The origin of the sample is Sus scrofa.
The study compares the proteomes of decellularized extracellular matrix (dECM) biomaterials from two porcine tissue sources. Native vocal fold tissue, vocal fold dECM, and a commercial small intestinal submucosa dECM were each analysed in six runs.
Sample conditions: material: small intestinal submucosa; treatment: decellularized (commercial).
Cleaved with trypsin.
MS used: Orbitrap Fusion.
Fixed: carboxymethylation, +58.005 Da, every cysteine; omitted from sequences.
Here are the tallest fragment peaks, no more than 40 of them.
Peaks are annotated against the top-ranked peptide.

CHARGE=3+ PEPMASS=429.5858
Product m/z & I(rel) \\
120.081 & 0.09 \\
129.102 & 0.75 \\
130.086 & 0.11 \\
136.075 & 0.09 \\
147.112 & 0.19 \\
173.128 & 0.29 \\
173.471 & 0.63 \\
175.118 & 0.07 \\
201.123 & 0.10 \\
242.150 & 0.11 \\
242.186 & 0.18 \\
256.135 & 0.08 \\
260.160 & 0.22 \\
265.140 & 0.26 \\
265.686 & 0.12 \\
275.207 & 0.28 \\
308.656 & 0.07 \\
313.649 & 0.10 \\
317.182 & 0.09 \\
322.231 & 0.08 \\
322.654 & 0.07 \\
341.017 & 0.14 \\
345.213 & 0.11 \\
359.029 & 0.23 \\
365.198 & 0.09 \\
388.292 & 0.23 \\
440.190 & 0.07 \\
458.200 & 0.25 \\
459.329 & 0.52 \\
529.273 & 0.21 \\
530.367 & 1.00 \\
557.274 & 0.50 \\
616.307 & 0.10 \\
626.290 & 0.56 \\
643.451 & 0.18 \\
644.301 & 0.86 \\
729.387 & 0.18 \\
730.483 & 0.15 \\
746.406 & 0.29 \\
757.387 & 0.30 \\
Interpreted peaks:
y1	147.112
y2	275.207
y3	388.292
y4	459.329
y5	530.367
y5 2+	265.686
y6	643.451
y6 2+	322.231
y7	730.483
b4	458.200
b5	557.274
b6	644.301
b6 2+	322.654
b7	757.387
y1-H2O	129.102
y1-NH3	130.086
b4-H2O	440.190
b6-H2O	626.290
b6-H2O 2+	313.649
a5	529.273
a6	616.307
a7	729.387
internal-SL-CO	173.128
internal-SL	201.123
internal-LK	242.186
Best candidate: (fo)-ERSGVSLAALKK
Confidence in the match: 55%
Runners-up: ERS(fo)GVSLAALKK - 30%
Same sequence; the site is what is uncertain.
Observed mass: 1285.736 Da